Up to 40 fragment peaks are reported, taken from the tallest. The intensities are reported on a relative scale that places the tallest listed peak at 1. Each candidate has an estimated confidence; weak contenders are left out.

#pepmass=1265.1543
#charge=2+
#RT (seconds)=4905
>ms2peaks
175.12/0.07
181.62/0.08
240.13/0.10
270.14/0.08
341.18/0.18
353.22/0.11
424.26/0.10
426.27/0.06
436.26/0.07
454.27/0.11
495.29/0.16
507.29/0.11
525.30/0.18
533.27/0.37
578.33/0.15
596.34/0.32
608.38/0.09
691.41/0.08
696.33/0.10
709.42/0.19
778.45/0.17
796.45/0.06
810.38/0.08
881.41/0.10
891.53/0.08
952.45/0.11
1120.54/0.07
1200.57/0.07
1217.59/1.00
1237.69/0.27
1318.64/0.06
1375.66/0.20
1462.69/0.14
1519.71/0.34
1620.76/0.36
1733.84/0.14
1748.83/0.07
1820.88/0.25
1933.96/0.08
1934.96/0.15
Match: TPAALAALSLTGSGTPPAAANYPSSSR (prob. 0.99)
PTMs: none
Mass error: +2.8 ppm
Explained intensity: 92%
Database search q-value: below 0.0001
Measured neutral mass: 2528.294 Da
Residues whose order the peaks leave open: T1-A3, P17-A18, P23-S26
Peak annotations: 175.12 [y1] | 240.13 [internal PAA] | 270.14 [b3] | 341.18 [b4] | 353.22 [internal PAAL] | 424.26 [internal PAALA] | 426.27 [a5] | 436.26 [b5-H2O] | 454.27 [b5] | 495.29 [internal PAALAA] | 507.29 [b6-H2O] | 525.30 [b6] | 533.27 [y5] | 578.33 [b7-H2O] | 596.34 [b7] | 691.41 [b8-H2O] | 696.33 [y6] | 709.42 [b8] | 778.45 [b9-H2O] | 796.45 [b9] | 810.38 [y7] | 881.41 [y8] | 891.53 [b10-H2O] | 952.45 [y9] | 1120.54 [y11] | 1200.57 [y12-NH3] | 1217.59 [y12] | 1318.64 [y13] | 1375.66 [y14] | 1462.69 [y15] | 1519.71 [y16] | 1620.76 [y17] | 1733.84 [y18] | 1820.88 [y19] | 1933.96 [y20] | 1934.96 [y20 M+1]

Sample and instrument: Sample organism: Cricetulus griseus. Sample conditions: strain: CHO-K1GS (non-antibody producing); material: cell pellet; medium: CD FortiCHO with 4 mM L-glutamine; treatment: cycloheximide before harvest; dose: 100 µg/ml for 5 min; time: 96 h (exponential phase). Digested with trypsin. The spectra come from Orbitrap Eclipse, and fragmentation was by HCD.